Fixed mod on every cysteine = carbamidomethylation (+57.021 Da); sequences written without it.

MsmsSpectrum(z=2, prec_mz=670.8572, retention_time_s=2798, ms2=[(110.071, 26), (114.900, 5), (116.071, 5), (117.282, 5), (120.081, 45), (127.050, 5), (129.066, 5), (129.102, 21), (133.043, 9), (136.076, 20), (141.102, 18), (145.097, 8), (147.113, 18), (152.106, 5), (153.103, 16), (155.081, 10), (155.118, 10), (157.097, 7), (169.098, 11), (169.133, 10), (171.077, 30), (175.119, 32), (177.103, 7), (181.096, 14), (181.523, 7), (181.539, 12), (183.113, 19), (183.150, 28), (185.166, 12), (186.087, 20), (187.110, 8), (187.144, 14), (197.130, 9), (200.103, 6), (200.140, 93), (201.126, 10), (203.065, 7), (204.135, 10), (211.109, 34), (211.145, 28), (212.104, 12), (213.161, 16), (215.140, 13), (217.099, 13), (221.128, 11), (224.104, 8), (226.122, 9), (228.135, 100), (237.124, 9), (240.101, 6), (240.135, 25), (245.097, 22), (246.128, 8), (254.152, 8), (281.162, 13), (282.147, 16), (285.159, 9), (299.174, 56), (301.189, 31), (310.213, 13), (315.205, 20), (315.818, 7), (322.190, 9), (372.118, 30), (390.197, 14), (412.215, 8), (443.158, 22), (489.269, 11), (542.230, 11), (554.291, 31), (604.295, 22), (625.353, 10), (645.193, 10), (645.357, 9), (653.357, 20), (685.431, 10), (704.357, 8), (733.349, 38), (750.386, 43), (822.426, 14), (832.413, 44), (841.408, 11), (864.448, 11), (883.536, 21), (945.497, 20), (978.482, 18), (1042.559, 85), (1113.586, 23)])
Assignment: NLAPLVEDVQS[+27.9949]K
Match probability: 0.85
Could also be: none close
PTMs: formylation on S11; Formula: C58H97N15O21; Theoretical neutral mass: 1339.6983 Da; Precursor error: +1.1 ppm; Bonds covered: 9 of 11; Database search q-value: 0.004; Protein's organism: Mus musculus; Precursor neutral mass: 1339.700 Da; Order taken from the database: N1-L2, Q10-S11
What each peak is: [(228.14, "b2"), (200.14, "a2"), (1042.56, "y9"), (299.17, "b3"), (832.41, "y7"), (733.35, "y6"), (211.11, "b2-NH3"), (1113.59, "y10"), (604.30, "y5"), (129.10, "y1-H2O"), (653.36, "internal PLVEDV"), (945.50, "y8"), (147.11, "y1"), (282.15, "b3-NH3"), (390.20, "y3"), (281.16, "b3-H2O"), (310.21, "internal PLV"), (489.27, "y4")]

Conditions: Material from Mus musculus was analysed. The protein sample was treated with trypsin for digestion. MS instrument: LTQ Orbitrap Elite | fragmentation: HCD.